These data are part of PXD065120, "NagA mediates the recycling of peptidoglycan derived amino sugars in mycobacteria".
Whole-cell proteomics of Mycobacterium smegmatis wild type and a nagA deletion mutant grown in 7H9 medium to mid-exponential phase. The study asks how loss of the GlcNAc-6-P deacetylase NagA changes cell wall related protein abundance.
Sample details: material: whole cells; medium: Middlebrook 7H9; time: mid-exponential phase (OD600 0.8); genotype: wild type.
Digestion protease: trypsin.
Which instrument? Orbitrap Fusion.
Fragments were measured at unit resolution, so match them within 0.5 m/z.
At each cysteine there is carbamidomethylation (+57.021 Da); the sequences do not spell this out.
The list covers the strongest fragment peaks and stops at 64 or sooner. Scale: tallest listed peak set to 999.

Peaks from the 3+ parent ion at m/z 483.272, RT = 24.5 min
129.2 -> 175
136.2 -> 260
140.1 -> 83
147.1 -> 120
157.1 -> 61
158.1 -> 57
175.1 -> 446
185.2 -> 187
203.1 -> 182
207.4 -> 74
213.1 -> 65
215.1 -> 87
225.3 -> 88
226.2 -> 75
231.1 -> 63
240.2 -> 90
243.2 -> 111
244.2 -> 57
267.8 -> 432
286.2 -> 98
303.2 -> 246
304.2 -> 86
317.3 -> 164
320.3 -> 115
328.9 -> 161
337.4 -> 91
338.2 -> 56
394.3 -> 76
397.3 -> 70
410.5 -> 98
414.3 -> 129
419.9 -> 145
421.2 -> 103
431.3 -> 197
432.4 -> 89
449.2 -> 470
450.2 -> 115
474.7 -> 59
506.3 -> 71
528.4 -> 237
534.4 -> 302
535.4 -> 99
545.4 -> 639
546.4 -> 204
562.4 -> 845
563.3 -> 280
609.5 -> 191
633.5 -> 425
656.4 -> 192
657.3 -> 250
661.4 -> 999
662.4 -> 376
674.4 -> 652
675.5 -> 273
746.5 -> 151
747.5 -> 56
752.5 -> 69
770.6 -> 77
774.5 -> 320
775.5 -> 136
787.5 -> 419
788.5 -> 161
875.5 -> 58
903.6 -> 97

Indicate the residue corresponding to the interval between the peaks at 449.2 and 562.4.
A gap of 113.2 fits leucine or isoleucine (L/I), residue mass 113.1.

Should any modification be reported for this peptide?
Modifications to report: none.

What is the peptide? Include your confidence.
YREIVLENQKR
Estimated probability: 99%
Alternative assignments: n/a

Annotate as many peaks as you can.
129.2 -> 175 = unassigned
136.2 -> 260 = imm Y
140.1 -> 83 = unassigned
147.1 -> 120 = unassigned
157.1 -> 61 = y1-H2O
158.1 -> 57 = unassigned
175.1 -> 446 = y1
185.2 -> 187 = unassigned
203.1 -> 182 = unassigned
207.4 -> 74 = unassigned
213.1 -> 65 = unassigned
215.1 -> 87 = unassigned
225.3 -> 88 = b3++
226.2 -> 75 = unassigned
231.1 -> 63 = unassigned
240.2 -> 90 = unassigned
243.2 -> 111 = unassigned
244.2 -> 57 = unassigned
267.8 -> 432 = unassigned
286.2 -> 98 = y2-NH3
303.2 -> 246 = y2
304.2 -> 86 = unassigned
317.3 -> 164 = unassigned
320.3 -> 115 = b2
328.9 -> 161 = unassigned
337.4 -> 91 = unassigned
338.2 -> 56 = unassigned
394.3 -> 76 = y6++
397.3 -> 70 = unassigned
410.5 -> 98 = unassigned
414.3 -> 129 = unassigned
419.9 -> 145 = unassigned
421.2 -> 103 = a3
431.3 -> 197 = y3
432.4 -> 89 = unassigned
449.2 -> 470 = b3
450.2 -> 115 = b3 13C
474.7 -> 59 = unassigned
506.3 -> 71 = unassigned
528.4 -> 237 = y4-NH3
534.4 -> 302 = a4
535.4 -> 99 = unassigned
545.4 -> 639 = y4
546.4 -> 204 = y4 13C
562.4 -> 845 = b4
563.3 -> 280 = b4 13C
609.5 -> 191 = unassigned
633.5 -> 425 = unassigned
656.4 -> 192 = y5-H2O
657.3 -> 250 = y5-NH3
661.4 -> 999 = b5
662.4 -> 376 = b5 13C
674.4 -> 652 = y5
675.5 -> 273 = y5 13C
746.5 -> 151 = unassigned
747.5 -> 56 = unassigned
752.5 -> 69 = unassigned
770.6 -> 77 = y6-NH3
774.5 -> 320 = b6
775.5 -> 136 = b6 13C
787.5 -> 419 = y6
788.5 -> 161 = y6 13C
875.5 -> 58 = unassigned
903.6 -> 97 = b7

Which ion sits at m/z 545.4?
m/z: 545.4 | Ion: y4 | Description: the last 4 residues (NQKR), charge 1+

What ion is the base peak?
The identity of the m/z 661.4 peak is b5: the first 5 residues (YREIV), charge 1+.

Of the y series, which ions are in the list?
y1, y2, y3, y4, y5 and y6.

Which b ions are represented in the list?
b2, b3, b4, b5, b6 and b7.